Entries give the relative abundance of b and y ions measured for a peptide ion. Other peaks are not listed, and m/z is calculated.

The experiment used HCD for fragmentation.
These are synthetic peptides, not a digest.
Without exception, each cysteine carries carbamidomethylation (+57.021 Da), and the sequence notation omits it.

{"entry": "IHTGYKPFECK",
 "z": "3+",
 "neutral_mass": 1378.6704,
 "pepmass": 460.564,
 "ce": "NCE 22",
 "masses": [147.113,251.150,307.143,340.657,350.692,352.198,399.219,404.705,409.219,436.186,472.753,486.236,514.747,537.274,565.271,572.283,583.254,617.290,633.800,680.307,700.378,808.402],
 "heights": [1.2,33.6,7.5,27.9,1.8,4.3,1.4,1.4,0.9,1.6,0.7,1.0,10.9,3.1,100.0,8.1,3.3,2.3,13.6,18.1,3.8,0.9],
 "ion": ["y1","b2","y2","y5^2","b6^2","b3","b7^2","y6^2","b4","y3","b8^2","y7^2","y8^2","b9^2","y9^2","b5","y4","b10^2","y10^2","y5","b6","y6"]}

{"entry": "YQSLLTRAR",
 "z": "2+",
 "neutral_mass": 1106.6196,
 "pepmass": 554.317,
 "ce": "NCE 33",
 "masses": [175.119,246.156,292.129,308.698,365.240,379.161,402.257,408.756,472.785,492.245,503.305,616.389,729.473,816.505,862.478,933.515,944.564],
 "heights": [91.3,19.4,100.0,5.8,14.8,26.4,7.9,24.4,49.4,5.0,24.1,29.9,15.4,72.1,12.1,19.1,3.8],
 "ion": ["y1","y2","b2","y5^2","y6^2","b3","y3","y7^2","y8^2","b4","y4","y5","y6","y7","b7","b8","y8"]}

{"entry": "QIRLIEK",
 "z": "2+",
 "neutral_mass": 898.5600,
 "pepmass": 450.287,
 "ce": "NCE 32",
 "masses": [147.113,242.150,256.171,276.155,312.713,377.235,386.258,389.239,398.251,502.324,511.335,624.419,658.425,753.462],
 "heights": [93.3,2.5,5.0,29.7,2.7,18.7,2.0,6.7,22.2,4.9,47.2,65.5,22.6,100.0],
 "ion": ["y1","b2","b4^2","y2","b5^2","b6^2","y6^2","y3","b3","y4","b4","b5","y5","b6"]}

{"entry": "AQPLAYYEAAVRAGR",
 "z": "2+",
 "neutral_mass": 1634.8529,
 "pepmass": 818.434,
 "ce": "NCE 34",
 "masses": [175.119,200.103,297.156,481.277,613.817,700.421,718.886,992.527,1155.591,1226.628,1436.765],
 "heights": [4.6,23.8,4.1,3.6,4.2,8.5,100.0,9.4,8.2,3.3,8.2],
 "ion": ["y1","b2","b3","b5","y11^2","y7","y13^2","y9","y10","y11","y13"]}

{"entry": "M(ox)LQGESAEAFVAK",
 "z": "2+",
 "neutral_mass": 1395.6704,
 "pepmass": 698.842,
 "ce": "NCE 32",
 "masses": [147.113,218.150,261.127,317.218,389.185,411.721,446.207,464.287,535.324,568.783,575.249,625.325,664.366,733.319,735.404,822.436,933.398,951.478,1008.500,1080.467,1136.558,1179.535,1249.642],
 "heights": [24.8,63.8,70.2,43.7,84.3,0.6,7.3,41.5,43.9,3.3,6.5,0.7,26.7,2.0,26.3,55.4,7.0,17.2,100.0,1.8,38.3,0.4,6.5],
 "ion": ["y1","y2","b2","y3","b3","y8^2","b4","y4","y5","y11^2","b5","y12^2","y6","b7","y7","y8","b9","y9","y10","b10","y11","b11","y12"]}